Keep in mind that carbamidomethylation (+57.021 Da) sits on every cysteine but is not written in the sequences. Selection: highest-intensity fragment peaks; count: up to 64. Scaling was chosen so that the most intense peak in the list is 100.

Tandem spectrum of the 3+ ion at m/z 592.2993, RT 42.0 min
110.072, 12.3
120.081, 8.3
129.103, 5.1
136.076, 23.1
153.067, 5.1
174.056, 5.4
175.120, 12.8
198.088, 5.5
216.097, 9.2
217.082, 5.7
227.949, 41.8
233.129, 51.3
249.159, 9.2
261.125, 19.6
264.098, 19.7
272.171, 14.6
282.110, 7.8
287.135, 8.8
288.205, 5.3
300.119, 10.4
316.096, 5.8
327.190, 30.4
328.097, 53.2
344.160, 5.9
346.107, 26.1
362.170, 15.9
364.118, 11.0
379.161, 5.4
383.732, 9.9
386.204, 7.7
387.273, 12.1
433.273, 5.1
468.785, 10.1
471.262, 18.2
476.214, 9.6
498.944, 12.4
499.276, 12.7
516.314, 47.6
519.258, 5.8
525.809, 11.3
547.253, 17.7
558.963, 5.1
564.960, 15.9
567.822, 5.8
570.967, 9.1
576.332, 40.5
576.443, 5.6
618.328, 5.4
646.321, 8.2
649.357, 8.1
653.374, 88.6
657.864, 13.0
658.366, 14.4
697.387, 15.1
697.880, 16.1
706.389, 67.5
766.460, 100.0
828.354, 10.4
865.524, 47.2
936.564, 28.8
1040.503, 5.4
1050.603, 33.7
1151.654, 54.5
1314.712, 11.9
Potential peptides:
#1 ESM[+15.9949]PYTNAVIHEVLR	99%
Formula: C77H123N21O25S; Calculated mass: 1773.8720 Da; Bond coverage: 13 of 14; Order not fixed by the main ion series: E1-S2
Ion assignments: y6 766.46, y5 653.37, y12^2 706.39, y10 1151.65, int(PY-CO) 233.13, y4 516.31, y7 865.52, y10^2 576.33, y9 1050.60, y5^2 327.19, y8 936.56, b3-H2O 346.11, immonium Y 136.08, int(PY) 261.13, y12^3 471.26, int(PYTNA) 547.25, y12-NH3^2 697.88, int(PYT) 362.17, y12-H2O^2 697.39, y11^2 13C 658.37, y11^2 657.86, y1 175.12, immonium H 110.07, y3 387.27, y11 1314.71, y9^2 525.81, b3 364.12, b3-CH4SO 300.12, y8^2 468.79, y6^2 383.73, int(PYTN) 476.21, int(TN) 216.10, p-CH4SO^3 570.97, int(TNA) 287.14, int(PYTNAV) 646.32, y11-NH3^2 649.36, int(TNAV) 386.20, int(PYT-H2O) 344.16, y10-NH3^2 567.82, b2 217.08, int(TN-H2O) 198.09, int(YTN) 379.16, y2 288.21, y7^2 433.27

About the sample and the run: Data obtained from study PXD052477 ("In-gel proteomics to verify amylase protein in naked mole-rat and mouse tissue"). The study's record names Mus musculus and Heterocephalus glaber. Experimental condition: extract: in-gel tryptic digest. Protease for the digest: trypsin. Instrument: Orbitrap Exploris 480; fragmentation: HCD.